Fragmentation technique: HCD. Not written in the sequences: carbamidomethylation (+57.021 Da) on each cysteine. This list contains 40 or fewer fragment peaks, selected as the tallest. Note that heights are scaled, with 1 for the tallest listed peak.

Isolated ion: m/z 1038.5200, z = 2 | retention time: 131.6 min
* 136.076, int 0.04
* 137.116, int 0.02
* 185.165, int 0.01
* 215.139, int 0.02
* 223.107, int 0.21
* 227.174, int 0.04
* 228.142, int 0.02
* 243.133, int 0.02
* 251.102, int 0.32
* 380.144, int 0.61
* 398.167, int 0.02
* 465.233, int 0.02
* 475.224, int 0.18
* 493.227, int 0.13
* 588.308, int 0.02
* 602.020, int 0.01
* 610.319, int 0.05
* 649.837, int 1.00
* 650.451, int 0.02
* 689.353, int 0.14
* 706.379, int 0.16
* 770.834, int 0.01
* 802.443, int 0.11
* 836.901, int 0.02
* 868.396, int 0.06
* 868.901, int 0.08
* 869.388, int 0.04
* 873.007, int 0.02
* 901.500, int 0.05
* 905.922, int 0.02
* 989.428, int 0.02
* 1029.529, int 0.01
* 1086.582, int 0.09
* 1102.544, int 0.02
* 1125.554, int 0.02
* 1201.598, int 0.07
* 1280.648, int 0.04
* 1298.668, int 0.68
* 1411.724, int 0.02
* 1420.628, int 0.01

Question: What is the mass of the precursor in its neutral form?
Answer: 2075.025 Da [(m/z − 1.00728) × 2].

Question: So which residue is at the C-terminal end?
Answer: R, arginine.

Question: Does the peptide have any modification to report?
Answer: No modification to report.

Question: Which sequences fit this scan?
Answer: ERSYELPDGQVITIGNER
Probability correct: 0.99

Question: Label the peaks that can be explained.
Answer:
136.076 imm. Y
215.139 IT internal
223.107 SY-CO internal
243.133 EL internal
251.102 SY internal
380.144 SYE internal
398.167 PDGQ internal
475.224 y4+
493.227 SYEL internal
588.308 y5+
610.319 PDGQVI internal
649.837 y12++
689.353 y6+
706.379 y13++
802.443 y7+
901.500 y8+
1086.582 y10+
1201.598 y11+
1280.648 y12-H2O+
1298.668 y12+